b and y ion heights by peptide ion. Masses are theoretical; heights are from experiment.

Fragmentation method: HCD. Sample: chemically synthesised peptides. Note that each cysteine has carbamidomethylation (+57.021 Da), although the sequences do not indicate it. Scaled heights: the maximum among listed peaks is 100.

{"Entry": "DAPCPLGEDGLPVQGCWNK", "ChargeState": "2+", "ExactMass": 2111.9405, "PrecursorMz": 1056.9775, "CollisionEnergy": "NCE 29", "ions": [[988.47,100,"y8"],[963.95,73,"y17++"],[835.40,55,"y15++"],[664.29,26,"y5"],[792.35,21,"y6"],[1158.57,20,"y10"],[654.29,13,"b6"],[1273.60,12,"y11"],[1459.66,12,"y13"],[444.15,9,"b4"],[261.16,8,"y2"],[447.24,8,"y3"],[1125.49,8,"b11"],[915.42,7,"y16++"],[147.11,5,"y1"],[284.12,5,"b3"],[607.27,5,"y4"],[840.36,5,"b8"],[1101.55,4,"y9"],[711.31,3,"b7"],[1402.64,3,"y12"],[1669.80,3,"y15"],[187.07,2,"b2"],[999.46,2,"y18++"],[1012.40,2,"b10"]]}

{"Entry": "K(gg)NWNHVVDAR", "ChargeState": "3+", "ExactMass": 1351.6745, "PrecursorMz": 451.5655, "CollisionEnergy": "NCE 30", "ions": [[246.16,100,"y2"],[460.25,49,"y4"],[559.32,27,"y5"],[555.78,25,"y9++"],[498.75,14,"y8++"],[361.18,13,"y3"],[348.69,10,"y6++"],[696.38,9,"y6"],[397.69,8,"b5++"],[405.71,8,"y7++"],[175.12,5,"y1"],[810.42,5,"y7"],[794.37,4,"b5"],[657.31,3,"b4"],[357.19,2,"b2"],[447.22,2,"b6++"],[543.27,2,"b3"],[996.50,2,"y8"],[554.27,1,"b8++"],[1110.54,1,"y9"]]}

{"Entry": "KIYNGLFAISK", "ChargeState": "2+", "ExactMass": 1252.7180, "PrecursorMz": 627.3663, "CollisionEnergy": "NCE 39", "ions": [[234.14,100,"y2"],[147.11,37,"y1"],[418.27,32,"y4"],[347.23,27,"y3"],[565.33,27,"y5"],[689.40,27,"b6"],[1012.55,24,"y9"],[836.47,20,"b7"],[907.50,20,"b8"],[735.44,15,"y7"],[849.48,15,"y8"],[242.19,10,"b2"],[576.31,10,"b5"],[405.25,7,"b3"],[678.42,5,"y6"],[1125.63,5,"y10"]]}

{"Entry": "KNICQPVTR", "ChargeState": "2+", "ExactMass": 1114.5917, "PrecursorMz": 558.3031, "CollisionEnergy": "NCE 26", "ions": [[987.50,100,"y8"],[760.38,57,"y6"],[873.46,57,"y7"],[472.29,29,"y4"]]}